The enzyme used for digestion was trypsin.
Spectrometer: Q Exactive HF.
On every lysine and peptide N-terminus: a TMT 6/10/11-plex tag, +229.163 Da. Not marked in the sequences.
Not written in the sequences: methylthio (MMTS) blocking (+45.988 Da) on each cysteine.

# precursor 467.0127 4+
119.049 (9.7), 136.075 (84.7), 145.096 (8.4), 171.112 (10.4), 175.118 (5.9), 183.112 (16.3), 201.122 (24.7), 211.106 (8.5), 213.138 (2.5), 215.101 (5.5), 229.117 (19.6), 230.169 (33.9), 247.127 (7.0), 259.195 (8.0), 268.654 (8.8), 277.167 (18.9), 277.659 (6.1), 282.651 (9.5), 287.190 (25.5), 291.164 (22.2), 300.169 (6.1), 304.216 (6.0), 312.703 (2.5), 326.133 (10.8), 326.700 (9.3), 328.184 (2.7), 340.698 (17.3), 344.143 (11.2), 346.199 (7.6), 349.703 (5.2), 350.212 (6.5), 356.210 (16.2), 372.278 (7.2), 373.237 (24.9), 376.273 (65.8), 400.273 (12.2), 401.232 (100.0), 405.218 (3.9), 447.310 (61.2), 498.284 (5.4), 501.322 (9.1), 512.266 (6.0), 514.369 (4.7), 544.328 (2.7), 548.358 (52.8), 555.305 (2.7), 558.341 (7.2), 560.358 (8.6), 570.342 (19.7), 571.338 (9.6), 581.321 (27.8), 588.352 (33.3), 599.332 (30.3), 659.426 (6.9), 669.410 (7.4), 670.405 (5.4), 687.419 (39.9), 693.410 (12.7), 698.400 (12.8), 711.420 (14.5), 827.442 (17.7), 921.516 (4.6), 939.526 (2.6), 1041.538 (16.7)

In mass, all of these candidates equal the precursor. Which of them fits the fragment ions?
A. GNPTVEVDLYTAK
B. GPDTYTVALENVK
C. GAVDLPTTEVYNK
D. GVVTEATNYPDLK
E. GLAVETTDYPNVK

A, which is GNPTVEVDLYTAK.

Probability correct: 99%
Interpreted peaks: 376.273 -> y1, 447.310 -> y2, 548.358 -> y3, 711.420 -> y4, 356.210 -> y4++, 939.526 -> y6, 287.190 -> b1, 401.232 -> b2, 498.284 -> b3, 599.332 -> b4, 698.400 -> b5, 827.442 -> b6, 1041.538 -> b8, 693.410 -> y4-H2O, 921.516 -> y6-H2O, 581.321 -> b4-H2O, 259.195 -> a1, 373.237 -> a2, 571.338 -> a4, 670.405 -> a5, 183.112 -> int. TV-H2O, 201.122 -> int. TV, 211.106 -> int. VE-H2O, 215.101 -> int. VD, 229.117 -> int. VE, 326.133 -> int. EVD-H2O, 328.184 -> int. VEV, 344.143 -> int. EVD, 136.075 -> immonium Y, 230.169 -> whole tag